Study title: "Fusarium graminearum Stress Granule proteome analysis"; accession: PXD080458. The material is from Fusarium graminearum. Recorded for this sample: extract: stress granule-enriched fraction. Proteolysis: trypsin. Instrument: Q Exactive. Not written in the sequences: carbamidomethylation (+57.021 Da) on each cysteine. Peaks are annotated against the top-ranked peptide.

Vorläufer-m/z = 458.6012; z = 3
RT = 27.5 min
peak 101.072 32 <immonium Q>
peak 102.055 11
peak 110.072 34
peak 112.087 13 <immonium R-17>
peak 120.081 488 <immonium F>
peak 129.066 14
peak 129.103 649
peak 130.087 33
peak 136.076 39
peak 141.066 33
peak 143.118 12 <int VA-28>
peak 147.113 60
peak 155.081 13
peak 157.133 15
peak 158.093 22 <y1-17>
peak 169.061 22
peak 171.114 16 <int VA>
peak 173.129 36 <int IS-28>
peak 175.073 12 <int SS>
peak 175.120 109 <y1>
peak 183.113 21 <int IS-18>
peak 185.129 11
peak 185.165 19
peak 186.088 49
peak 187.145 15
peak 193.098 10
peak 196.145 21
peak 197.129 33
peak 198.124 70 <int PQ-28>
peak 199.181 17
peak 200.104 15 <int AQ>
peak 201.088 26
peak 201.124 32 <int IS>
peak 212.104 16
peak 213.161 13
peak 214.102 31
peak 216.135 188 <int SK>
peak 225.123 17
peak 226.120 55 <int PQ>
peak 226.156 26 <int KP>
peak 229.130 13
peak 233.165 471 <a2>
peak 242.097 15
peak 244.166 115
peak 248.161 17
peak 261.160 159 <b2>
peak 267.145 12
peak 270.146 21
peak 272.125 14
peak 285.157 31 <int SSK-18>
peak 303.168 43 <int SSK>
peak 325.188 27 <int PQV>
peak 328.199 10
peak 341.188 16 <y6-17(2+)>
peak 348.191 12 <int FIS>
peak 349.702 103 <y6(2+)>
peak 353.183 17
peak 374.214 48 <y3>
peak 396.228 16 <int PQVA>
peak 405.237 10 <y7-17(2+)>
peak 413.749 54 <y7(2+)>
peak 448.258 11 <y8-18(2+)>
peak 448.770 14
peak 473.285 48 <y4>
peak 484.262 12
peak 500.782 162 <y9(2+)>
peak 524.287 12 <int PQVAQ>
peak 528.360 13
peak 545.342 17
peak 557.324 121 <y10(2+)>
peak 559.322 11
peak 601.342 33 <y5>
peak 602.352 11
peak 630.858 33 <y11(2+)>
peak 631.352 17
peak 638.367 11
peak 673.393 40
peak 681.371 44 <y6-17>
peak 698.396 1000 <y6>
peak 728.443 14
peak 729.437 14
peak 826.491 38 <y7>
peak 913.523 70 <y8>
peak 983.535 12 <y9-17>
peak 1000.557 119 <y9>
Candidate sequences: {"IFISSKPQVAQR": "99%"}
Elemental formula: C62H104N18O17
Calculated mass: 1372.7827 Da
Precursor mass error: -0.7 ppm
Precursor neutral mass: 1372.782 Da
Residues whose order the peaks leave open: A10-Q11